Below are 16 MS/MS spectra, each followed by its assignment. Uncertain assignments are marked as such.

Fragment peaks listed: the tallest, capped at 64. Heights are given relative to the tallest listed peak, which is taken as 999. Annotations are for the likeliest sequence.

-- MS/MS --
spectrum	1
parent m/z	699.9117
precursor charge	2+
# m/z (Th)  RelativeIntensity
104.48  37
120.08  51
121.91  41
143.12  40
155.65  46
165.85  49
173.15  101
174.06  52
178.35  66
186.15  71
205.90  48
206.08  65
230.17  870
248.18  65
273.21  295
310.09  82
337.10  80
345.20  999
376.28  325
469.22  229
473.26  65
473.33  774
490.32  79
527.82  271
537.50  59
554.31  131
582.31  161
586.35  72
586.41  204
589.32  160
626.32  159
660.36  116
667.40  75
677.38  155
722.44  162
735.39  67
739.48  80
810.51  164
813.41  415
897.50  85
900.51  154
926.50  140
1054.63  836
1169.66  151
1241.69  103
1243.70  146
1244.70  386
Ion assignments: 376.28 [y1], 473.33 [y2], 586.41 [y3], 739.48 [y4], 810.51 [y5], 1054.63 [y7], 527.82 [y7(2+)], 345.20 [b1], 589.32 [b3], 660.36 [b4], 813.41 [b5], 926.50 [b6], 722.44 [y4-NH3], 469.22 [int. PFAH(+15.99)], 582.31 [int. PFAH(+15.99)L], 120.08 [immonium F], 230.17 [tag ion]
Rank 1: (+229.16)-DPFAH(+15.99)LPK(+229.16) (0.90)
Chemical formula: C60[13C]8H105N13[15N]2O16; Precursor mass error: +1.1 ppm; Matched intensity: 66%

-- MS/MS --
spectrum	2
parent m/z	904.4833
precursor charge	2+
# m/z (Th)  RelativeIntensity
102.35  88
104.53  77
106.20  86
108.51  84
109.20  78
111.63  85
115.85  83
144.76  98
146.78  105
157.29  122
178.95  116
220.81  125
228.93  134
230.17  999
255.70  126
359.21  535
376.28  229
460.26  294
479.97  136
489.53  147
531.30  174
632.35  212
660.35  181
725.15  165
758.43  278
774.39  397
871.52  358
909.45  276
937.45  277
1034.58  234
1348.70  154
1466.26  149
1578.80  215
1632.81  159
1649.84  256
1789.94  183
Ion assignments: 376.28 [y1], 758.43 [y5], 871.52 [y6], 1034.58 [y7], 1348.70 [y10], 359.21 [b1], 460.26 [b2], 531.30 [b3], 660.35 [b4], 774.39 [b5], 937.45 [b6], 909.45 [a6], 230.17 [tag ion]
Rank 1: (+229.16)-ETAENYLGH(+15.99)TAK(+229.16) (0.70)

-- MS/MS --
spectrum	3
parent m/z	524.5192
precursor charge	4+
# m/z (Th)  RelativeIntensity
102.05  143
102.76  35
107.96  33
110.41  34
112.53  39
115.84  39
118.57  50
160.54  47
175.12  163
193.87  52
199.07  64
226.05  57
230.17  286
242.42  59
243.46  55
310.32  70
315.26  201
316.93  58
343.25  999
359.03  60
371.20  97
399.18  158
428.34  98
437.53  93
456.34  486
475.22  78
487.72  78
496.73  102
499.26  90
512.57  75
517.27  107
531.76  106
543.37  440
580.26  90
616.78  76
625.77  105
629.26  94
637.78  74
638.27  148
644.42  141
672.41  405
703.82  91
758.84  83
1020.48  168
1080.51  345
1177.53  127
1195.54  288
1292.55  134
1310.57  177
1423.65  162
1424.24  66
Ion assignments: 175.12 [y1], 1080.51 [y9], 1195.54 [y10], 1310.57 [y11], 1423.65 [y12], 343.25 [b1], 456.34 [b2], 543.37 [b3], 672.41 [b4], 371.20 [y3-NH3], 496.73 [y8-NH3(2+)], 531.76 [y9-H2O(2+)], 1177.53 [y10-H2O], 1292.55 [y11-H2O], 315.26 [a1], 428.34 [a2], 644.42 [a4], 102.05 [immonium E], 230.17 [tag ion]
Rank 1: (+229.16)-LISELDDANLQVENVR with a calcium ion in place of two protons (+37.947 Da); the site is not settled (0.90)

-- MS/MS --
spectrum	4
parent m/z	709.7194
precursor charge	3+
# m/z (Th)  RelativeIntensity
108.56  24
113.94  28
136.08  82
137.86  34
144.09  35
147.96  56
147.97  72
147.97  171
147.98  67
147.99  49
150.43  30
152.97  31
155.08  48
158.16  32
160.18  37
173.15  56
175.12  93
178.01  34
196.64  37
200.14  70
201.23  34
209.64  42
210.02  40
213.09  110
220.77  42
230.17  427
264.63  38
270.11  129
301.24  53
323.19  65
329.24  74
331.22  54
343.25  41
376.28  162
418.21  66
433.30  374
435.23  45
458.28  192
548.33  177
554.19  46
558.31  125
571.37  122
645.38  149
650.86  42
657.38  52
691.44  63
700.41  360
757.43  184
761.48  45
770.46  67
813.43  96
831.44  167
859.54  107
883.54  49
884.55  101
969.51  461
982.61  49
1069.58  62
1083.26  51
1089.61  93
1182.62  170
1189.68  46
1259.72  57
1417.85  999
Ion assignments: 376.28 [y1], 433.30 [y2], 548.33 [y3], 645.38 [y4], 323.19 [y4(2+)], 831.44 [y6], 343.25 [b1], 458.28 [b2], 571.37 [b3], 700.41 [b4], 757.43 [b5], 969.51 [b7], 1182.62 [b9], 813.43 [y6-H2O], 270.11 [int. GPD], 230.17 [tag ion]
Rank 1: (+229.16)-LDIEGPDVNIEGPDGK(+229.16) at M+1 (0.99)
Chemical formula: C87[13C]8H154N20[15N]2O32; Matched intensity: 47%

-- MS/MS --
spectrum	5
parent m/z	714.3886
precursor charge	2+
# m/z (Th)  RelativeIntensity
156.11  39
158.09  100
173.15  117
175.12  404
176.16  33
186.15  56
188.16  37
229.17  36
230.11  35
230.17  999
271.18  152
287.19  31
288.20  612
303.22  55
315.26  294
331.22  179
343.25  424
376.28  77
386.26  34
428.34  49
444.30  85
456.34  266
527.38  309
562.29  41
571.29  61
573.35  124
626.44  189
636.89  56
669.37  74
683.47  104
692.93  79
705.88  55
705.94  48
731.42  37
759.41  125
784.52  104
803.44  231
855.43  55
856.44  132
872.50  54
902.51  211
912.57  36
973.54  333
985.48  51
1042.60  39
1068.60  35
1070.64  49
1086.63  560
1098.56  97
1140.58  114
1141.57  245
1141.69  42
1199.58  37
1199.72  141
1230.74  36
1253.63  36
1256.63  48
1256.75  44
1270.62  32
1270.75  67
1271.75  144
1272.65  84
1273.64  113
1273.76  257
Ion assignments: 175.12 [y1], 288.20 [y2], 669.37 [y5], 855.43 [y7], 331.22 [b1], 444.30 [b2], 573.35 [b3], 759.41 [b5], 872.50 [b6], 1140.58 [b8], 158.09 [y1-NH3], 271.18 [y2-NH3], 303.22 [a1], 731.42 [a5], 705.88 [prec-NH3(2+)], 230.17 [tag ion]
Rank 1: (+229.16)-TLEGELH(+15.99)DLR (0.75)

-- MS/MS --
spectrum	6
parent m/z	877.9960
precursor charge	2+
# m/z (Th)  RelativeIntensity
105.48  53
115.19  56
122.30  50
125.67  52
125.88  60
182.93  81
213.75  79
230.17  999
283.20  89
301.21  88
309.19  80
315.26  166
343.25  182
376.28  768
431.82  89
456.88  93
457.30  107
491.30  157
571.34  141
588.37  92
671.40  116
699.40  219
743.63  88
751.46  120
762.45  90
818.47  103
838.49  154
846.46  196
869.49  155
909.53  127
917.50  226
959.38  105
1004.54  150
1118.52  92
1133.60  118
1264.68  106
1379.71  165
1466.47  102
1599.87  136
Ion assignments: 376.28 [y1], 491.30 [y2], 751.46 [y4], 838.49 [y5], 909.53 [y6], 343.25 [b1], 457.30 [b2], 571.34 [b3], 699.40 [b4], 846.46 [b5], 917.50 [b6], 1004.54 [b7], 1264.68 [b9], 1379.71 [b10], 1133.60 [b8-H2O], 315.26 [a1], 671.40 [a4], 818.47 [a5], 869.49 [prec-NH3(2+)], 230.17 [tag ion]
Rank 1: (+229.16)-LNNQFASFIDK(+229.16) (0.99)
Chemical formula: C75[13C]8H129N17[15N]2O22; Precursor mass error: +0.3 ppm; Matched intensity: 74%; Specificity: one end was not made by the enzyme

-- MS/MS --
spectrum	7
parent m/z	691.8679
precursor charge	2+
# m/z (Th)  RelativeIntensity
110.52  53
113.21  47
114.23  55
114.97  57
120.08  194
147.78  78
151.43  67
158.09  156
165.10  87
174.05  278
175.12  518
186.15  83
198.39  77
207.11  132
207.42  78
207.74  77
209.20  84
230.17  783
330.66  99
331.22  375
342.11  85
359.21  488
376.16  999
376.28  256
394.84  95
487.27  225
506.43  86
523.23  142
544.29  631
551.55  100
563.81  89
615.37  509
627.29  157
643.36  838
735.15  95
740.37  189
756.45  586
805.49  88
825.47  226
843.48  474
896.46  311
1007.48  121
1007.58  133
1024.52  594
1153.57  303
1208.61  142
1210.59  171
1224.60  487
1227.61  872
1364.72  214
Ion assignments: 175.12 [y1], 627.29 [y4], 740.37 [y5], 896.46 [y7], 1024.52 [y8], 359.21 [b1], 487.27 [b2], 544.29 [b3], 643.36 [b4], 756.45 [b5], 843.48 [b6], 1208.61 [b8], 158.09 [y1-NH3], 376.16 [y2-NH3], 523.23 [y3-NH3], 825.47 [b6-H2O], 331.22 [a1], 615.37 [a4], 120.08 [immonium F], 230.17 [tag ion]
Rank 1: (+229.16)-EQGVLSFW(+31.99)R (0.90)
Chemical formula: C60[13C]4H96N15[15N]O18; Precursor mass error: +1.4 ppm; Matched intensity: 65%

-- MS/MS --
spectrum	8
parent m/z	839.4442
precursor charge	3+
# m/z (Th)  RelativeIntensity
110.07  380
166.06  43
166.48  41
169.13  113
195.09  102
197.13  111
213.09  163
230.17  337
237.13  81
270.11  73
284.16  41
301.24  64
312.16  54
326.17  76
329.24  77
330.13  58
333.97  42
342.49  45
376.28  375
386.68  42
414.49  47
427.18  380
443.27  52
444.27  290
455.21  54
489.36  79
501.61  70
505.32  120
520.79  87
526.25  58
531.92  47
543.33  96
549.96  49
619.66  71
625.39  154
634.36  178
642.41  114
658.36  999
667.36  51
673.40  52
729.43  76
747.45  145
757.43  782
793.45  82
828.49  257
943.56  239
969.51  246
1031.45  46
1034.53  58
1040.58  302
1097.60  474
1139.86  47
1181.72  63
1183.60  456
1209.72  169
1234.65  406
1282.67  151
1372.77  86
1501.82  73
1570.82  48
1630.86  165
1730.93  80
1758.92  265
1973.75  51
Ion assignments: 376.28 [y1], 489.36 [y2], 642.41 [y3], 828.49 [y4], 1040.58 [y6], 520.79 [y6(2+)], 1097.60 [y7], 1234.65 [y8], 667.36 [y9(2+)], 329.24 [b1], 444.27 [b2], 543.33 [b3], 658.36 [b4], 757.43 [b5], 969.51 [b7], 1183.60 [b9], 1282.67 [b10], 625.39 [y3-NH3], 301.24 [a1], 729.43 [a5], 169.13 [int. VP-CO], 195.09 [int. HG], 197.13 [int. VP], 213.09 [int. PD], 237.13 [int. VH], 270.11 [int. GPD], 312.16 [int. DVP], 330.13 [int. DVD], 427.18 [int. DVPD], 526.25 [int. PDVDV], 110.07 [immonium H], 230.17 [tag ion]
Rank 1: (+229.16)-VDVDVPDVDVHGPDWH(+15.99)LK(+229.16) (0.75)

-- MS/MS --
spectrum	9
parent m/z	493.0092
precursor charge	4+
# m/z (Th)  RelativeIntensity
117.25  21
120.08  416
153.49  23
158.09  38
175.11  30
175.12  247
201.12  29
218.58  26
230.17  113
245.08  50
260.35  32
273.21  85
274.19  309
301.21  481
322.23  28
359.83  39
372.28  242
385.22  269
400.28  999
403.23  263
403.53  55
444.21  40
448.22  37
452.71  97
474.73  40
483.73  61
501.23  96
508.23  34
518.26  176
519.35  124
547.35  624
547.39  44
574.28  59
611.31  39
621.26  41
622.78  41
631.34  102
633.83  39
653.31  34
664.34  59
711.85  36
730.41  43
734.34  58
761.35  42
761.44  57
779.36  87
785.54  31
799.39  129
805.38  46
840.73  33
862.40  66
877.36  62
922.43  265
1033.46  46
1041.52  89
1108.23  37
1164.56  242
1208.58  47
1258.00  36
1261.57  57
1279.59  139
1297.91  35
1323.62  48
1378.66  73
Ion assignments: 175.12 [y1], 274.19 [y2], 403.23 [y3], 518.26 [y4], 631.34 [y5], 730.41 [y6], 1208.58 [y10], 1323.62 [y11], 711.85 [y12(2+)], 301.21 [b1], 400.28 [b2], 547.35 [b3], 761.44 [b5], 1041.52 [b7], 158.09 [y1-NH3], 385.22 [y3-H2O], 501.23 [y4-NH3], 653.31 [y11-H2O(2+)], 273.21 [a1], 372.28 [a2], 519.35 [a3], 201.12 [int. TV], 245.08 [int. DE], 120.08 [immonium F], 230.17 [tag ion]
Rank 1: (+229.16)-AVFVDLEPTVIDEVR plus a calcium ion in place of two protons (+37.947 Da), site not determined (0.90)

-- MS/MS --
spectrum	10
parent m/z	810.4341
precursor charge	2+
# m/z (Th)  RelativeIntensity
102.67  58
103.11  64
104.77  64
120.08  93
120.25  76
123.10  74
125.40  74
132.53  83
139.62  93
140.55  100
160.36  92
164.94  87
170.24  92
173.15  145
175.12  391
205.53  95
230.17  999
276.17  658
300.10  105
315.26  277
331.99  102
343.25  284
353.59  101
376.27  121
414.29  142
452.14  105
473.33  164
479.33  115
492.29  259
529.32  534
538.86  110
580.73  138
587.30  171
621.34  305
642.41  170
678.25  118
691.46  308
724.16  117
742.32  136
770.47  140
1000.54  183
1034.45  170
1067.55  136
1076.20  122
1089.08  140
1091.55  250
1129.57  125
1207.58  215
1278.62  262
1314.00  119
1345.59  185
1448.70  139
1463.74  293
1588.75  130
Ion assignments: 175.12 [y1], 492.29 [y4], 621.34 [y5], 1091.55 [y9], 343.25 [b1], 414.29 [b2], 529.32 [b3], 642.41 [b4], 770.47 [b5], 315.26 [a1], 120.08 [immonium F], 230.17 [tag ion]
Rank 1: (+229.16)-LADLQNDEVAFR (0.99)
Chemical formula: C68[13C]4H115N18[15N]O23; Precursor mass error: +1.2 ppm; Matched intensity: 39%; Specificity: one end was not made by the enzyme

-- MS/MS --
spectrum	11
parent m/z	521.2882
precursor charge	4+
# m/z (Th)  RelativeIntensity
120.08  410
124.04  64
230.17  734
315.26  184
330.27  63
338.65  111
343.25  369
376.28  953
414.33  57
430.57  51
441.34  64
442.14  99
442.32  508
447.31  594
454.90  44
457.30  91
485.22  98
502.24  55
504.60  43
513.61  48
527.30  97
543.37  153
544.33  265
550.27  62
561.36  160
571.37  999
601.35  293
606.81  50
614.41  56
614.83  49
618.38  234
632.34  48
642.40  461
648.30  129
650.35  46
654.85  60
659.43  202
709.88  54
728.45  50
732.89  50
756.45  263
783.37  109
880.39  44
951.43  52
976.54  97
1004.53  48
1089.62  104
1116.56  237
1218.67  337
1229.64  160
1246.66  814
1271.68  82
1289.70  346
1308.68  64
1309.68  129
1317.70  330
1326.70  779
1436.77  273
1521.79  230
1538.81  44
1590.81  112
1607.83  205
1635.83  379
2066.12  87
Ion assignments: 376.28 [y1], 447.31 [y2], 561.36 [y3], 618.38 [y4], 502.24 [y7(2+)], 1116.56 [y8], 1229.64 [y9], 1326.70 [y10], 343.25 [b1], 442.32 [b2], 571.37 [b3], 642.40 [b4], 756.45 [b5], 1246.66 [b9], 1317.70 [b10], 1521.79 [b12], 1635.83 [b13], 544.33 [y3-NH3], 601.35 [y4-NH3], 550.27 [y8-NH3(2+)], 606.81 [y9-NH3(2+)], 1308.68 [y10-H2O], 1309.68 [y10-NH3], 654.85 [y10-H2O(2+)], 315.26 [a1], 414.33 [a2], 543.37 [a3], 614.41 [a4], 728.45 [a5], 1218.67 [a9], 1289.70 [a10], 1607.83 [a13], 120.08 [immonium F], 230.17 [tag ion]
Rank 1: (+229.16)-IVEANPLLEAFGNAK(+229.16) with a calcium ion in place of two protons (+37.947 Da); the site is not settled (0.90)

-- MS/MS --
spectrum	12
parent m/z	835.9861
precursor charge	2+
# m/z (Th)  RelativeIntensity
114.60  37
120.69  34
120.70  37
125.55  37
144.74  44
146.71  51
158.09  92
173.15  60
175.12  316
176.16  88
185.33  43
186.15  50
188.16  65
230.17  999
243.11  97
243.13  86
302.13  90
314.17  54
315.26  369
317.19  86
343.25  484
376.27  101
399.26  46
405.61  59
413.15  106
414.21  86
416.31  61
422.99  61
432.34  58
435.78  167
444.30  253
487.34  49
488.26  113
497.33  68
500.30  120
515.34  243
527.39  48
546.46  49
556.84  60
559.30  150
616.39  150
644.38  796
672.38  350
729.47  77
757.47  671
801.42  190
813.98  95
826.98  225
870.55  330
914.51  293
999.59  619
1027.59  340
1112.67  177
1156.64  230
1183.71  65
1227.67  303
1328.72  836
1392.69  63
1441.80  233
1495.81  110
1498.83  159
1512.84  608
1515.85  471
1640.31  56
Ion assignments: 175.12 [y1], 317.19 [y3], 488.26 [y5], 559.30 [y6], 672.38 [y7], 801.42 [y8], 914.51 [y9], 1027.59 [y10], 1156.64 [y11], 1227.67 [y12], 1328.72 [y13], 343.25 [b1], 444.30 [b2], 515.34 [b3], 644.38 [b4], 757.47 [b5], 870.55 [b6], 999.59 [b7], 1112.67 [b8], 1183.71 [b9], 158.09 [y1-NH3], 414.21 [y4-NH3], 497.33 [b3-H2O], 315.26 [a1], 416.31 [a2], 487.34 [a3], 616.39 [a4], 729.47 [a5], 826.98 [prec-H2O(2+)], 243.11 [int. AGN], 243.13 [int. EI], 302.13 [int. TAE], 314.17 [int. AEI], 230.17 [tag ion]
Rank 1: (+229.16)-LTAEILELAGNAAR (0.99)
Chemical formula: C70[13C]4H128N19[15N]O23; Precursor mass error: +0.6 ppm; Matched intensity: 74%; Specificity: one end was not made by the enzyme

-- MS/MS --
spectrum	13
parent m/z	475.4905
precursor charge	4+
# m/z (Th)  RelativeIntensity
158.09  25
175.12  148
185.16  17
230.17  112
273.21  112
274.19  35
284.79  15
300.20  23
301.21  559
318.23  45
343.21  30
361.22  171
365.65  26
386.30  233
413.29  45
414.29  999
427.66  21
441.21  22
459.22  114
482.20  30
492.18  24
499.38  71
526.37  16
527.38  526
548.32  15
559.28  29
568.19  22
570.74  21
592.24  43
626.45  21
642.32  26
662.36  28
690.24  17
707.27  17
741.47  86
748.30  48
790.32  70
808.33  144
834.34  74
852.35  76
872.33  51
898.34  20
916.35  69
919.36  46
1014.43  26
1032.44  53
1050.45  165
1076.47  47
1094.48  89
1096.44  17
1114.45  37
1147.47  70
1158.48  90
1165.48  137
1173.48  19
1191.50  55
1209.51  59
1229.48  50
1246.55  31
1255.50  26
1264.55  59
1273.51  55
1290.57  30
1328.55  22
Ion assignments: 175.12 [y1], 274.19 [y2], 361.22 [y3], 916.35 [y8], 1158.48 [y10], 1273.51 [y11], 301.21 [b1], 414.29 [b2], 527.38 [b3], 626.45 [b4], 741.47 [b5], 158.09 [y1-NH3], 343.21 [y3-H2O], 898.34 [y8-H2O], 570.74 [y10-H2O(2+)], 1255.50 [y11-H2O], 273.21 [a1], 386.30 [a2], 499.38 [a3], 230.17 [tag ion]
Rank 1: (+229.16)-AILVDLEP(+15.99)GTMDSVR with a calcium ion in place of two protons (+37.947 Da) (unlocalised) (0.55); (+229.16)-AILVDLEPGTM(+15.99)DSVR plus a calcium ion in place of two protons (+37.947 Da), site not determined (0.30)
The doubt is over which residue is modified.

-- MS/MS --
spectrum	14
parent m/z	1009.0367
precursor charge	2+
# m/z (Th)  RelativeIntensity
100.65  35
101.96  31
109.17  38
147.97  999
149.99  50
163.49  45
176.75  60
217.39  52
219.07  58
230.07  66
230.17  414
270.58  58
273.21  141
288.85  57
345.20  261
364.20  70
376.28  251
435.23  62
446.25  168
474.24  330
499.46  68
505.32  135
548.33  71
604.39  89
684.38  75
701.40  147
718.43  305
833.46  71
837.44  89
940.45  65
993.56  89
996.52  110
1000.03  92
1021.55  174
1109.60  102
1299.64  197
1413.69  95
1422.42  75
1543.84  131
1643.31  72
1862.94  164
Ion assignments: 376.28 [y1], 505.32 [y2], 604.39 [y3], 718.43 [y4], 833.46 [y5], 996.52 [y6], 1109.60 [y7], 1543.84 [y11], 345.20 [b1], 474.24 [b2], 684.38 [b4], 837.44 [b5], 1021.55 [b7], 1299.64 [b9], 1413.69 [b10], 701.40 [y4-NH3], 446.25 [a2], 993.56 [a7], 1000.03 [prec-H2O(2+)], 364.20 [int. PLH(+15.99)], 435.23 [int. PLH(+15.99)A], 230.17 [tag ion]
Rank 1: (+229.16)-DEPLH(+15.99)ALYDNVEK(+229.16) (0.75)

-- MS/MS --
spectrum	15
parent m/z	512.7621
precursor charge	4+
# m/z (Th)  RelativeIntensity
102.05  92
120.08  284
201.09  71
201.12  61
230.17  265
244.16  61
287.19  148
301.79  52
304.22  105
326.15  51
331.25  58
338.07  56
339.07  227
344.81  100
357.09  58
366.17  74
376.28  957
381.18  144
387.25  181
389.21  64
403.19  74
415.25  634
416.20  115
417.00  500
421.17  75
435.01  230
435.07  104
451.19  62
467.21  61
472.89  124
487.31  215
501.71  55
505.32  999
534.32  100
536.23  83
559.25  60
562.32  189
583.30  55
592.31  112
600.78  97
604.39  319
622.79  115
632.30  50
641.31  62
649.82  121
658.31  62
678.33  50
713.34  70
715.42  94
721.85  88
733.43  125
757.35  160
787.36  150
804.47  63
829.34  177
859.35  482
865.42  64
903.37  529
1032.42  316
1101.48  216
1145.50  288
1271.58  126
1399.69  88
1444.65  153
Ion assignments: 376.28 [y1], 505.32 [y2], 604.39 [y3], 733.43 [y4], 804.47 [y5], 592.31 [y8(2+)], 649.82 [y9(2+)], 1399.69 [y10], 287.19 [b1], 415.25 [b2], 562.32 [b3], 865.42 [b6], 1032.42 [b7], 1145.50 [b8], 1444.65 [b11], 487.31 [y2-H2O], 244.16 [y2-H2O(2+)], 715.42 [y4-H2O], 583.30 [y8-H2O(2+)], 641.31 [y9-NH3(2+)], 387.25 [a2], 534.32 [a3], 201.09 [int. AE], 451.19 [int. E(+37.95)LVA], 102.05 [immonium E], 120.08 [immonium F], 230.17 [tag ion]
Rank 1: (+229.16)-GQFSTDELVAEVEK(+229.16) with a calcium ion in place of two protons (+37.947 Da) (unlocalised) (0.90)

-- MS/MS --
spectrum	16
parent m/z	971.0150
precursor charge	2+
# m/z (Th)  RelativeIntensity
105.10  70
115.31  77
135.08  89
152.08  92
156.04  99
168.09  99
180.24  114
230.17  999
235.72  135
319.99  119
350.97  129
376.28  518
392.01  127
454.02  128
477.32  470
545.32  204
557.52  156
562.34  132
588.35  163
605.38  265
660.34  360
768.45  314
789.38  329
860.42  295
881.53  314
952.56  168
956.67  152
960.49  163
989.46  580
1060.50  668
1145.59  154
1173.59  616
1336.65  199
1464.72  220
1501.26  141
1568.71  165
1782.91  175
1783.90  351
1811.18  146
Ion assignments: 376.28 [y1], 477.32 [y2], 605.38 [y3], 768.45 [y4], 881.53 [y5], 952.56 [y6], 545.32 [b2], 660.34 [b3], 789.38 [b4], 860.42 [b5], 989.46 [b6], 1060.50 [b7], 1173.59 [b8], 1336.65 [b9], 1464.72 [b10], 588.35 [y3-NH3], 1145.59 [a8], 230.17 [tag ion]
Rank 1: (+229.16)-SK(+100.02)DEAEALYQTK(+229.16) (0.90)
Chemical formula: C79[13C]8H139N17[15N]2O30; Precursor mass error: +0.5 ppm; Matched intensity: 71%

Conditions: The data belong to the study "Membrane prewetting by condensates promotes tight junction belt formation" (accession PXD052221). Derived from Canis lupus familiaris. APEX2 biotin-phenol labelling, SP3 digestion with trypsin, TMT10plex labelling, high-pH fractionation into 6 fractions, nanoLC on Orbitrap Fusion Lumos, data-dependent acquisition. Cleaved with trypsin. MS used: Orbitrap Fusion Lumos.